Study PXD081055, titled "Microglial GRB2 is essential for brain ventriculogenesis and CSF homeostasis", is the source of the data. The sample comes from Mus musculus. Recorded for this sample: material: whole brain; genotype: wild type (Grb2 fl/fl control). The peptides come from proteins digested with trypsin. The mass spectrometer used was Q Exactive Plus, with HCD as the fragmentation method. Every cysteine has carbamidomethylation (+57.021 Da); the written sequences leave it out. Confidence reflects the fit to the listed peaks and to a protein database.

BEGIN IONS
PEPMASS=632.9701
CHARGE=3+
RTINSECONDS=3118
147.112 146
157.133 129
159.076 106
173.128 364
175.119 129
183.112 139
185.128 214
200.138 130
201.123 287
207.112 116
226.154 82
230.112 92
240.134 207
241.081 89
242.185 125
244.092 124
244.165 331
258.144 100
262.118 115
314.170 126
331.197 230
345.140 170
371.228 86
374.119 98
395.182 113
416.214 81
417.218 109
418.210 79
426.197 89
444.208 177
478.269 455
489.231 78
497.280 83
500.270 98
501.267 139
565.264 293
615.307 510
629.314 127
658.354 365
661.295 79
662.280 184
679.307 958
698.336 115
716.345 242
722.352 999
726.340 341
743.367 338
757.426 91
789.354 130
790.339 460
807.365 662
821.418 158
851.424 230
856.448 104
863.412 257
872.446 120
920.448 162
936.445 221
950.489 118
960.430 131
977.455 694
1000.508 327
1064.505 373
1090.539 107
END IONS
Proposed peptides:
1) LKEEESFNIQNSM[+15.9949]SPK - 99%
Modifications: oxidation on M13
Precursor mass error: -2.6 ppm
Explained intensity: 51%
Cleavages seen: 13 of 15
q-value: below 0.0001
Source protein: Chondroitin sulfate proteoglycan 5 (Cspg5, Q71M36)
Location: 530-545
Taxon: Mus musculus
Residues whose order the peaks leave open: L1-K2, S12-M13
Interpreted peaks: y1 (147.112) | y2 (244.165) | y3 (331.197) | y5 (565.264) | y6 (679.307) | y7 (807.365) | y8 (920.448) | b2 (242.185) | b3 (371.228) | b4 (500.270) | b5 (629.314) | b6 (716.345) | b7 (863.412) | b8 (977.455) | b8++ (489.231) | b9 (1090.539) | y2-H2O (226.154) | y3-NH3 (314.170) | y5-CH4SO (501.267) | y6-CH4SO (615.307) | y6-H2O (661.295) | y6-NH3 (662.280) | y7-CH4SO (743.367) | y7-H2O (789.354) | y7-NH3 (790.339) | y7-H2O++ (395.182) | y8-CH4SO (856.448) | b6-H2O (698.336) | b8-NH3 (960.430) | internal FN (262.118)
Probable second peptide in the scan: VTGADVPM[+15.9949]PYAK/2 at m/z 632.81, with b2 (201.123) | b3 (258.144) | b5 (444.208) | y4 (478.269) | y6 (722.352) | y7 (821.418) | y8 (936.445) | y10 (1064.505)